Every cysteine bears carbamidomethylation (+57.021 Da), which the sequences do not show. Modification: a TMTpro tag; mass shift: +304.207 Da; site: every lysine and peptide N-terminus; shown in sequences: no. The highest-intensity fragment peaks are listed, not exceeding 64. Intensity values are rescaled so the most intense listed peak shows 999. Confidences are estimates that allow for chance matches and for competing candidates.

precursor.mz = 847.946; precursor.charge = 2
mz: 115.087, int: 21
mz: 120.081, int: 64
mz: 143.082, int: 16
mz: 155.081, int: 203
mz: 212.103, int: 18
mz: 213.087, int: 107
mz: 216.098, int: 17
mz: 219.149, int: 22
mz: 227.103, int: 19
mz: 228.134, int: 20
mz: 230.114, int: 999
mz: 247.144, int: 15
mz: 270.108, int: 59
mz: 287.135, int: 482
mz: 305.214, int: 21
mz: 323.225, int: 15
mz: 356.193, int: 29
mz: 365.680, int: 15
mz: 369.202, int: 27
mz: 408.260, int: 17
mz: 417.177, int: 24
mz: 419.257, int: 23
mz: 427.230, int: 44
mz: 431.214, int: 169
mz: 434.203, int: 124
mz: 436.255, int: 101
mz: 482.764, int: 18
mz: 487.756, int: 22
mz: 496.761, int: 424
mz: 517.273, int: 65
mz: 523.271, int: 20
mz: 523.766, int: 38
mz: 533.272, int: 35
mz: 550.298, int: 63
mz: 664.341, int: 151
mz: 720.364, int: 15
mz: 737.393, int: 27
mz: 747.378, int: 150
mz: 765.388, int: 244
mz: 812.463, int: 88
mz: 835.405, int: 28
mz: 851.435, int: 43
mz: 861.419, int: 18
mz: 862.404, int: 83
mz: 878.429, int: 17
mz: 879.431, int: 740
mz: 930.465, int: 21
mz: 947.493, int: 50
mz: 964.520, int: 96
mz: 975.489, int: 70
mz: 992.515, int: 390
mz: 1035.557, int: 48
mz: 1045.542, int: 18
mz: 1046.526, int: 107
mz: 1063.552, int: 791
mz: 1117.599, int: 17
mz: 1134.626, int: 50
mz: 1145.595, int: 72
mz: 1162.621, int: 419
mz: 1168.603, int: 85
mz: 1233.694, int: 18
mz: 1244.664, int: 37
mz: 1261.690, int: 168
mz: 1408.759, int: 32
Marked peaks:
230.114 → y2
287.135 → y3
434.203 → y4
533.272 → y5
1145.595 → y11
436.255 → b1
550.298 → b2
664.341 → b3
765.388 → b4
879.431 → b5
992.515 → b6
1063.552 → b7
1162.621 → b8
1261.690 → b9
1408.759 → b10
212.103 → y2-H2O
213.087 → y2-NH3
270.108 → y3-NH3
417.177 → y4-NH3
747.378 → b4-H2O
861.419 → b5-H2O
862.404 → b5-NH3
975.489 → b6-NH3
1045.542 → b7-H2O
1046.526 → b7-NH3
1244.664 → b9-NH3
408.260 → a1
737.393 → a4
851.435 → a5
964.520 → a6
1035.557 → a7
1134.626 → a8
1233.694 → a9
155.081 → int. GP
216.098 → int. NT
219.149 → int. VF-CO
228.134 → int. NL
247.144 → int. VF
120.081 → immonium F
305.214 → whole tag
Leading candidate: MNNTNLAVVFGPN
Estimated probability: 99%
PTMs: only the fixed ones
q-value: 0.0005
Protein: Rho GTPase activating protein 1 (Arhgap1, A0A0G2JYR5)
Precursor neutral mass: 1693.877 Da
Peptide ends: one end was not made by the enzyme
Order taken from the database: P12-N13

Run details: This one is from Rattus norvegicus. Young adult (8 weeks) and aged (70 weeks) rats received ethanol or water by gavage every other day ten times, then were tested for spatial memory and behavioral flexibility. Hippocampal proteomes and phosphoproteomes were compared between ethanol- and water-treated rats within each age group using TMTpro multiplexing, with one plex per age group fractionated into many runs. Conditions of this sample: material: hippocampus; time: aged (70 weeks old at start); tmt mix: ethanol gavage and water gavage rats; fraction: 10. Proteins were subjected to digestion with trypsin. MS instrument: Q Exactive HF.